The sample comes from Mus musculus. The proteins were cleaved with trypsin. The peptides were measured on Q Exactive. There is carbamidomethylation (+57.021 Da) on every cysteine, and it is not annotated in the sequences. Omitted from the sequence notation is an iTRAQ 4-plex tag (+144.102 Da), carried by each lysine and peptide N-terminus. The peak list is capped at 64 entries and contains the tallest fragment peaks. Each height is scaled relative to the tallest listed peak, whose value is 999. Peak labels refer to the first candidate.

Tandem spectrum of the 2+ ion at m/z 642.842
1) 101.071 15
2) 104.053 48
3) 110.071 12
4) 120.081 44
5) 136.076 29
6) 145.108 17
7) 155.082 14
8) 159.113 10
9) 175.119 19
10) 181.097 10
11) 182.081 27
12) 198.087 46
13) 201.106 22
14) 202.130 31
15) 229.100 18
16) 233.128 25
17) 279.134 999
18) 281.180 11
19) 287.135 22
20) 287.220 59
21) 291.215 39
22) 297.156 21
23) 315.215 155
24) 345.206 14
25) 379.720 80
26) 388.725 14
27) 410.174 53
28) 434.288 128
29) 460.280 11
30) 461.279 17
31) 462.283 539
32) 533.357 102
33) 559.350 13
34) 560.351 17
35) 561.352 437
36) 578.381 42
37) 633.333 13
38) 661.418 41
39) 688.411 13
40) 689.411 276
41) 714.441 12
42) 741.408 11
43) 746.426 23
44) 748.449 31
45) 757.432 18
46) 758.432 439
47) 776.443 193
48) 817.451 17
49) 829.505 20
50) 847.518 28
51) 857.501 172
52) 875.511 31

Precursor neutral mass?
1283.669 Da = 2 × (m/z − 1.00728).

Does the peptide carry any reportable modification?
No, none to report.

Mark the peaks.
{"182.08": "y1 +Y", "279.13": "y2 +P", "410.17": "y3 +M", "202.13": "b1 +G", "315.22": "b2 +I", "462.28": "b3 +F", "561.35": "b4 +V", "689.41": "b5 +Q", "776.44": "b6 +S", "875.51": "b7 +V", "758.43": "b6-H2O", "857.50": "b7-H2O", "287.22": "a2", "434.29": "a3", "533.36": "a4", "661.42": "a5", "748.45": "a6", "847.52": "a7", "201.11": "int MP-CO", "229.10": "int MP", "101.07": "imm(Q)", "104.05": "imm(M)", "120.08": "imm(F)", "136.08": "imm(Y)", "145.11": "intact tag"}

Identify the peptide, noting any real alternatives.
{"GIFVQSVMPY": "99%"}

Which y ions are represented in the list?
y1, y2 and y3.

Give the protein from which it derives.
Very-long-chain 3-oxoacyl-CoA reductase (Hsd17b12, O70503), residues 224 to 233.

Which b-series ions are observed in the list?
b1, b2, b3, b4, b5, b6 and b7.